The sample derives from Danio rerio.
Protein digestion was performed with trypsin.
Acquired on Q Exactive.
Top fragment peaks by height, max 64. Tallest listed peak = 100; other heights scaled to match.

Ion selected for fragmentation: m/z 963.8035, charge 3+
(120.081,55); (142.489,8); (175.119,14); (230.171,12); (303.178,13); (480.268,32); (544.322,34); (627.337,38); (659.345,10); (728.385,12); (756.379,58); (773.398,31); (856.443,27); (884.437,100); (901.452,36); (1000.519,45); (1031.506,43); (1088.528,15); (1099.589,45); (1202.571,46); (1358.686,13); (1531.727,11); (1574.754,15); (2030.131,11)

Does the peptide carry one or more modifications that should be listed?
Yes, it bears a TMT 6/10/11-plex tag on the N-terminus and carbamidomethylation on C12.

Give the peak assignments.
120.081 Imm-F, 175.119 y1, 230.171 tag ion, 303.178 y2, 480.268 b2, 544.322 y4, 627.337 b3, 659.345 y5, 728.385 a4, 756.379 b4, 773.398 y6, 856.443 a5, 884.437 b5, 901.452 y7, 1000.519 y8, 1031.506 b6, 1088.528 b7, 1099.589 y9, 1202.571 b8, 1358.686 y11, 1531.727 b11, 1574.754 y13

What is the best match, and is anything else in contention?
[+229.1629]-SYFEQFGNLTDC[+57.0215]VVVQNDQLQR - 0.99

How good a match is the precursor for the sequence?
m/z (calc) = 963.8061; error = -2.7 ppm.